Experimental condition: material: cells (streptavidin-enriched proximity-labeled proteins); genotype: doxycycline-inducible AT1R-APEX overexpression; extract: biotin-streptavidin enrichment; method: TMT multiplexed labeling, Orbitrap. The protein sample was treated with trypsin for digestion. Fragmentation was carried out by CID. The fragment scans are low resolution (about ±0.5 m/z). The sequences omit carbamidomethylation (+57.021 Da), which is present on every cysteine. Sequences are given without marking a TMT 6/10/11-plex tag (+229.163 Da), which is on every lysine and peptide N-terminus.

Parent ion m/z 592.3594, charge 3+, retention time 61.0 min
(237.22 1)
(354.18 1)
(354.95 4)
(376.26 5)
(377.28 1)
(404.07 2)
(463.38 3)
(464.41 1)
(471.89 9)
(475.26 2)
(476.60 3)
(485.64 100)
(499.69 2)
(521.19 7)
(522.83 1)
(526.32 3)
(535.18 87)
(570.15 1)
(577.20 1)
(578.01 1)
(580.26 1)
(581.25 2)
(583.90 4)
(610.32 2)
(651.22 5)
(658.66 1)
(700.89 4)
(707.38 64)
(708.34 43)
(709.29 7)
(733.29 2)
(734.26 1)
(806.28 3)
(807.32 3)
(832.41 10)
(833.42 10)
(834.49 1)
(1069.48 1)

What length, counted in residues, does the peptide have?
A total of 12 residues.

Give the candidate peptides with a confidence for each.
AVYIGVHVPFSK
P(correct): 0.99
Not ruled out: none

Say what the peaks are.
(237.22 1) ?
(354.18 1) ?
(354.95 4) ?
(376.26 5) y1
(377.28 1) y1 isotope
(404.07 2) ?
(463.38 3) ?
(464.41 1) ?
(471.89 9) y6 2+
(475.26 2) ?
(476.60 3) ?
(485.64 100) b7 2+
(499.69 2) ?
(521.19 7) ?
(522.83 1) ?
(526.32 3) ?
(535.18 87) a3 or b8 2+
(570.15 1) ?
(577.20 1) ?
(578.01 1) ?
(580.26 1) ?
(581.25 2) ?
(583.90 4) ?
(610.32 2) ?
(651.22 5) ?
(658.66 1) ?
(700.89 4) b11 2+
(707.38 64) y4
(708.34 43) ?
(709.29 7) ?
(733.29 2) ?
(734.26 1) ?
(806.28 3) y5
(807.32 3) ?
(832.41 10) b6
(833.42 10) ?
(834.49 1) ?
(1069.48 1) ?